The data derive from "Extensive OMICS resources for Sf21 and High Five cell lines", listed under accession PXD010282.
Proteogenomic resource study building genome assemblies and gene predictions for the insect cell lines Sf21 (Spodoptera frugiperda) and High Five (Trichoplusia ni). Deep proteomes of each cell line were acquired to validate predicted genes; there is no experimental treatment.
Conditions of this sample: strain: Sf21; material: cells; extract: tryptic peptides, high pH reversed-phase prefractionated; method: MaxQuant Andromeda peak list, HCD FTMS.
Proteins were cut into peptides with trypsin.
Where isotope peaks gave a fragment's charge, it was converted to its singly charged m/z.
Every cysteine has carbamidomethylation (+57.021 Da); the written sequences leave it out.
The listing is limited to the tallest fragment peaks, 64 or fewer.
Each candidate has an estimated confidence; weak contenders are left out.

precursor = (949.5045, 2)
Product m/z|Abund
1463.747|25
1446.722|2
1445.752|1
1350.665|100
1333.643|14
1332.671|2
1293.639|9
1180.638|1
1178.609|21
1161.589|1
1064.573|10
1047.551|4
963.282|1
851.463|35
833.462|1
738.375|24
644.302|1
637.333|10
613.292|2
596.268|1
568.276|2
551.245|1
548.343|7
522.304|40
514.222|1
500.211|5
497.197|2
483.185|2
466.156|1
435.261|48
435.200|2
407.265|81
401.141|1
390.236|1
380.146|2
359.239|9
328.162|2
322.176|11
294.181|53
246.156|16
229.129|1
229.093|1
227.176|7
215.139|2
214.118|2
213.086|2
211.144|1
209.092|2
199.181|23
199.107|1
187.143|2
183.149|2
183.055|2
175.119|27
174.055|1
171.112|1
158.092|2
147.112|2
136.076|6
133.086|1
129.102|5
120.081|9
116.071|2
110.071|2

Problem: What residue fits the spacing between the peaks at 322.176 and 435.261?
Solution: The peaks are 113.085 apart, matching leucine or isoleucine (L/I) with residue mass 113.084.

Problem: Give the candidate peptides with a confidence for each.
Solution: (-17.03)-QPLLLGDNNVLTDYLAR - 99%

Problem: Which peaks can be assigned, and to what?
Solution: 1350.67 = y12 | 407.27 = a4 | 294.18 = a3 | 435.26 = b4 | 522.30 = y4 | 851.46 = y7 | 175.12 = y1 | 1463.75 = y13 | 738.38 = y6 | 199.18 = LL-CO internal | 1178.61 = y10 | 246.16 = y2 | 1333.64 = y12-NH3 | 322.18 = b3 | 637.33 = y5 | 1064.57 = y9 | 359.24 = y3 | 1293.64 = y11 | 548.34 = b5 | 227.18 = LL internal | 136.08 = immonium Y | 1047.55 = b10 | 215.14 = LT internal | 209.09 = b2 | 380.15 = TDY internal | 183.15 = PL-CO internal | 328.16 = NNV internal | 158.09 = y1-NH3 | 214.12 = NV internal | 187.14 = LT-CO internal | 1446.72 = y13-NH3 | 229.13 = y2-NH3 | 1161.59 = y10-NH3 | 211.14 = PL internal | 401.14 = GDNN internal | 171.11 = LG internal | 229.09 = NN internal

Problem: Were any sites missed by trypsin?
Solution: No, none.

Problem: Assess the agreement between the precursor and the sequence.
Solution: The calculated m/z is 949.5045, so the error is 0.0 ppm.

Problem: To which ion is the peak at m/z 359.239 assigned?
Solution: At m/z 359.239: y3, corresponding to the last 3 residues (LAR), charge 1+.